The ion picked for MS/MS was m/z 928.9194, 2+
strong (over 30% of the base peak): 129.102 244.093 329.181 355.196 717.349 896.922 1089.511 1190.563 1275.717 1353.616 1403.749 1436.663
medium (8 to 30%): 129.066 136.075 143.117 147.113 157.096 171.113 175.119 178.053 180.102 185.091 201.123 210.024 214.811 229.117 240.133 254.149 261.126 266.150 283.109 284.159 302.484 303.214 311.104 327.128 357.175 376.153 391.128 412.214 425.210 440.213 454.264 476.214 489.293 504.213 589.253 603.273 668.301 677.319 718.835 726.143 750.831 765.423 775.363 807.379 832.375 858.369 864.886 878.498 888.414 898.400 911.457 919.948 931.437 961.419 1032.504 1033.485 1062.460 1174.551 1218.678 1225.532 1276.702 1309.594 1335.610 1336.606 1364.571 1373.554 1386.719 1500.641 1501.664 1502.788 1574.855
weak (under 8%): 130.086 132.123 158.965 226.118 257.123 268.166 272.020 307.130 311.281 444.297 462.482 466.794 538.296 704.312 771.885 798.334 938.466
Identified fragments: y1 +K = 147.113, y2 +R = 303.214, y3 +W = 489.293, y4 +C(nem) = 717.349, y5 +D = 832.375, y6 +V = 931.437, y7 +T = 1032.504, y8 +G = 1089.511, y9 +T = 1190.563, y10 +Y = 1353.616, y10++ = 677.319, y11 +M(ox) = 1500.641, y11++ = 750.831, y12++ +I = 807.379, y13++ +D = 864.886, b2 +GA = 129.066, b3 +D = 244.093, b4 +I = 357.175, b5 +M(ox) = 504.213, y1-H2O = 129.102, y1-NH3 = 130.086, y10-H2O = 1335.610, y10-NH3 = 1336.606, y10-H2O++ = 668.301, y11-CH4SO = 1436.663, y11-CH4SO++ = 718.835, b5-CH4SO = 440.213, b6-CH4SO = 603.273, a4 = 329.181, a5 = 476.214, precursor-CH4SO++ = 896.922, int DIM(ox) = 376.153, immonium Y = 136.075
Potential peptides: {"GADIM(ox)YTGTVDC(nem)WRK": "99%"}
PTMs: oxidation on M5 and N-ethylmaleimide on C12 | Molecular formula: C80H121N21O26S2 | Calculated monoisotopic mass: 1855.8233 Da | Precursor mass error: +0.5 ppm | Matched intensity: 52% | Measured neutral mass: 1855.824 Da

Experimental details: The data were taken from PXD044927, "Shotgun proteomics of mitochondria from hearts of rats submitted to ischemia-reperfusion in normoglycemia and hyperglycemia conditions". organism=Rattus norvegicus. Study of how hyperglycemia affects heart sensitivity to ischemia-reperfusion. Isolated rat hearts were perfused ex vivo with normoglycemic or hyperglycemic Krebs-Henseleit buffer and submitted to ischemia-reperfusion, and cardiac mitochondria were analysed by label-free shotgun proteomics. Recorded for this sample: material: cardiac mitochondria; treatment: ex vivo ischemia-reperfusion; medium: hyperglycemic Krebs-Henseleit buffer. The proteins were cleaved with trypsin. The data come from Q Exactive HF.